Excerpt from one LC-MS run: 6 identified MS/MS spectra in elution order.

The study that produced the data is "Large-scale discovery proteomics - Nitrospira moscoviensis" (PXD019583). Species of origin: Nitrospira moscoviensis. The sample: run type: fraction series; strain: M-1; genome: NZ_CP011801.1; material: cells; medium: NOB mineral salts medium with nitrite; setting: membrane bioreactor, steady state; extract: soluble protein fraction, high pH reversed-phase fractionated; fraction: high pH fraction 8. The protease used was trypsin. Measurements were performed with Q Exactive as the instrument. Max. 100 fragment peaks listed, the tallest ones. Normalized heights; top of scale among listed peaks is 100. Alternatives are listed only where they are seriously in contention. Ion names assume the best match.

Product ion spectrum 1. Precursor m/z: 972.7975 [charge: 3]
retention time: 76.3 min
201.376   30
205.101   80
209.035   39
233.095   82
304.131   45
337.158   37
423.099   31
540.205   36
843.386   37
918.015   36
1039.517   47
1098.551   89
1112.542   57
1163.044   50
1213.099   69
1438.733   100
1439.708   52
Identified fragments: 1098.551 -> y9; 1438.733 -> y12; 1112.542 -> y19^2+; 1163.044 -> y20^2+; 233.095 -> b2; 304.131 -> b3; 1039.517 -> b10; 205.101 -> a2
Assignment: TMASTVTFVTGHEDPDKPETALEWPR isolated at M+1
Probability correct: 90%
Source protein: uroporphyrinogen-III C-methyltransferase (hemD, A0A0K2GBE6)

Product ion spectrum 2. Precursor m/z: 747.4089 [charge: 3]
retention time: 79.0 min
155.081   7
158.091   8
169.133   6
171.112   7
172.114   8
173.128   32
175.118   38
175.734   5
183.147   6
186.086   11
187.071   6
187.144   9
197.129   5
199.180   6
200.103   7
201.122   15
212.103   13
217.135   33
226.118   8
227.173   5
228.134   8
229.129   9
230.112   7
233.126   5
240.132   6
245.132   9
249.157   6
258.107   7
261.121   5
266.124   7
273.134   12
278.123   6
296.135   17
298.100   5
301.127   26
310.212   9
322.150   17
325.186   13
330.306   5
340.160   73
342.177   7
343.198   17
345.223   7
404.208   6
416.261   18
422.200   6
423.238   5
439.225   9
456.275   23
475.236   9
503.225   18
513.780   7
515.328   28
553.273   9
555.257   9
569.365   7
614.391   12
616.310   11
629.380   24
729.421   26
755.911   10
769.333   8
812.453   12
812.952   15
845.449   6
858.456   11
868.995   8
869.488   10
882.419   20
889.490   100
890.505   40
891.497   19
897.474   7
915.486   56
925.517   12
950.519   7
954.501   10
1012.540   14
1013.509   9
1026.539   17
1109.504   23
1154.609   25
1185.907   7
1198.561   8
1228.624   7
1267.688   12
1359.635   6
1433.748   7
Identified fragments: 175.118 -> y1; 629.380 -> y5; 889.490 -> y7; 1026.539 -> y8; 513.780 -> y8^2+; 1154.609 -> y10; 1267.688 -> y11; 755.911 -> y14^2+; 812.453 -> y15^2+; 868.995 -> y16^2+; 950.519 -> y17^2+; 340.160 -> b3; 503.225 -> b4; 616.310 -> b5; 158.091 -> y1-17; 322.150 -> b3-18; 954.501 -> b9-18; 845.449 -> b16-18^2+; 266.124 -> int. GAH; 812.952 -> y15^2+ isotope
Assignment: TTHYILGSVLGAHPYPMLIR isolated at M+1
Probability correct: 90%
Source protein: Tryptophan synthase beta chain (trpB, A0A0K2GDL4)

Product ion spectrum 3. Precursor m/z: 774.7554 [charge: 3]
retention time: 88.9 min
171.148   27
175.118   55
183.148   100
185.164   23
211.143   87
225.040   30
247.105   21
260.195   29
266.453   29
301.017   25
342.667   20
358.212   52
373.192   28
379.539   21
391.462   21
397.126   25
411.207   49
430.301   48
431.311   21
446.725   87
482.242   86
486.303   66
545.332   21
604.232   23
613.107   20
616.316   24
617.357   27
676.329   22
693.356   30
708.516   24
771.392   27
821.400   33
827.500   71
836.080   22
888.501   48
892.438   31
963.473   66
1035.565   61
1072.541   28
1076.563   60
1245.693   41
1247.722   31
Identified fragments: 260.195 -> y2; 430.301 -> y4; 545.332 -> y5; 888.501 -> y8; 1035.565 -> y9; 1245.693 -> y11; 693.356 -> b6; 821.400 -> b7; 411.207 -> b7^2+; 892.438 -> b8; 446.725 -> b8^2+; 963.473 -> b9; 482.242 -> b9^2+; 1076.563 -> b10; 183.148 -> int. LP-28; 211.143 -> int. LP; 358.212 -> int. PLF
Assignment: FSHAHLQAALPLFLETDGLLK isolated at M+1
Probability correct: 99%
Source protein: DNA polymerase III subunit delta (holA, A0A0K2GJ29)

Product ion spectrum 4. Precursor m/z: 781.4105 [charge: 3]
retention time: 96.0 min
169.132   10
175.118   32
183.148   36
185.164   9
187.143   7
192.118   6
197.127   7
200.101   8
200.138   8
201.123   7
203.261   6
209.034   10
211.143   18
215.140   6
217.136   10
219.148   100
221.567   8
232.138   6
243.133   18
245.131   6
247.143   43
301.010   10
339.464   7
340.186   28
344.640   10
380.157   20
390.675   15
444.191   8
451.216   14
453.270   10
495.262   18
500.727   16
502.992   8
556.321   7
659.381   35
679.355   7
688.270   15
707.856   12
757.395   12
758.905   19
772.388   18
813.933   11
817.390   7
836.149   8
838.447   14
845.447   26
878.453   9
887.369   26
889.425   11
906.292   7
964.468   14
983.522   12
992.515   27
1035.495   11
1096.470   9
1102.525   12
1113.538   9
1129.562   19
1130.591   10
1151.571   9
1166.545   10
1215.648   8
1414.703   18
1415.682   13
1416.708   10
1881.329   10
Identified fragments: 175.118 -> y1; 659.381 -> y6; 845.447 -> y8; 992.515 -> y9; 1129.562 -> y10; 1414.703 -> y13; 707.856 -> y13^2+; 757.395 -> y14^2+; 813.933 -> y15^2+; 878.453 -> y16^2+; 983.522 -> y18^2+; 247.143 -> b2; 219.148 -> a2; 340.186 -> int. EPI; 453.270 -> int. PIEI
Assignment: FVEPIEIVGVEHFADSAVNIR isolated at M+1
Probability correct: 99%
Source protein: Putative Small-conductance mechanosensitive ion channel (NITMOv2_3885, A0A0K2GI23)

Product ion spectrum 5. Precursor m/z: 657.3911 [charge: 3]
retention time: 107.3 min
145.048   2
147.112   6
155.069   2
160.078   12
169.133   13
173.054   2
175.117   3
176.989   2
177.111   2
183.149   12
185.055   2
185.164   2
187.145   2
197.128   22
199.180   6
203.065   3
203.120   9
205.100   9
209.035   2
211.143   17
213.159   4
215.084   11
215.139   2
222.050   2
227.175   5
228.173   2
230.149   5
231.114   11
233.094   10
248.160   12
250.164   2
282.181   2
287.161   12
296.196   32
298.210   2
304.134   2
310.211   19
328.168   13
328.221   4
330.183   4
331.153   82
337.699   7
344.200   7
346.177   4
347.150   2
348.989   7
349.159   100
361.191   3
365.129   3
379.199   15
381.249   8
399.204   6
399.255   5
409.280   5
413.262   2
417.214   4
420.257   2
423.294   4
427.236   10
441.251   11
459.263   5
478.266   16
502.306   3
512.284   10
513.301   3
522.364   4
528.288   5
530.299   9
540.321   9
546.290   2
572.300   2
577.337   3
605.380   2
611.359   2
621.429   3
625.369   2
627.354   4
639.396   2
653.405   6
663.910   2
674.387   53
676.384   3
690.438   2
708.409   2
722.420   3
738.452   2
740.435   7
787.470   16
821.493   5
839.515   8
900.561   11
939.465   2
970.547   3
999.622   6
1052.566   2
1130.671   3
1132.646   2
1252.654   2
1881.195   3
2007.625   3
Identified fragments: 147.112 -> y1; 248.160 -> y2; 379.199 -> y3; 478.266 -> y4; 577.337 -> y5; 674.387 -> y6; 337.699 -> y6^2+; 787.470 -> y7; 900.561 -> y8; 999.622 -> y9; 1130.671 -> y10; 233.094 -> b2; 346.177 -> b3; 459.263 -> b4; 530.299 -> b5; 627.354 -> b6; 740.435 -> b7; 970.547 -> b9; 230.149 -> y2-18; 361.191 -> y3-18; 215.084 -> b2-18; 328.168 -> b3-18; 441.251 -> b4-18; 512.284 -> b5-18; 722.420 -> b7-18; 821.493 -> b8-18; 205.100 -> a2; 502.306 -> a5; 282.181 -> int. LAP; 296.196 -> int. PVV; 298.210 -> int. ILA; 310.211 -> int. PIV; 328.221 -> int. TIL; 330.183 -> int. VMV; 344.200 -> int. IVM; 381.249 -> int. APIV; 399.255 -> int. TILA; 409.280 -> int. LPVV; 423.294 -> int. VLLP; 427.236 -> int. PVVM; 540.321 -> int. PIVMV; 653.405 -> int. PIVMVL
Assignment: MTILAPIVMVLLPVVMTK isolated at M+1
Probability correct: 99%
Source protein: Uncharacterized protein (NITMOv2_0732, A0A0K2G884)

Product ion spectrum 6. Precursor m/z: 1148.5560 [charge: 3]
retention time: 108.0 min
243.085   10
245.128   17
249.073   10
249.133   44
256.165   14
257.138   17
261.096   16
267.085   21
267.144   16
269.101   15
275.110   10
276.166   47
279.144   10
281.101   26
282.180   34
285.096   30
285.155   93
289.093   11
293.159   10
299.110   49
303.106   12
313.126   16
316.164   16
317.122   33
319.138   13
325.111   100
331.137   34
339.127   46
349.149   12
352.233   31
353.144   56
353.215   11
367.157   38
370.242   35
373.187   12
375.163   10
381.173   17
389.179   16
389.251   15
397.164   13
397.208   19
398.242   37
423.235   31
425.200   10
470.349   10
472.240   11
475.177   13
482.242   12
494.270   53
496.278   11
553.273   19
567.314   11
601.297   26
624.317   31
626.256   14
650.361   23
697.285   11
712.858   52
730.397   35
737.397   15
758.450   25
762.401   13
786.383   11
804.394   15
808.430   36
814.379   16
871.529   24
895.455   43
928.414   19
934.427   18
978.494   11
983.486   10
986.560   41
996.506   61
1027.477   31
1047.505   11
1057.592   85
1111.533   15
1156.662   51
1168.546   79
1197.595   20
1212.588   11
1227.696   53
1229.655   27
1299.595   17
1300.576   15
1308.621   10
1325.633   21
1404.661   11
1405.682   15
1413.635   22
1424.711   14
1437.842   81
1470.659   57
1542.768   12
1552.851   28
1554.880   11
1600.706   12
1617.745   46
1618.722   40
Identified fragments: 276.166 -> y2; 423.235 -> y3; 494.270 -> y4; 650.361 -> y6; 808.430 -> y8; 895.455 -> y9; 996.506 -> y10; 1111.533 -> y11; 1168.546 -> y12; 1299.595 -> y13; 1413.635 -> y14; 1470.659 -> y15; 285.155 -> b3; 398.242 -> b4; 1325.633 -> b13; 1424.711 -> b14; 978.494 -> y10-18; 1600.706 -> y16-17; 267.144 -> b3-18; 1308.621 -> b13-17; 370.242 -> a4; 313.126 -> int. SWG-18; 319.138 -> int. FGN; 331.137 -> int. SWG
Assignment: LNGIPDSWGTAVNVVAMVFGNMGDTSGTGVAFTR isolated at M+2
Probability correct: 99%
Source protein: Pyruvate, phosphate dikinase (ppdK, A0A0K2GF53)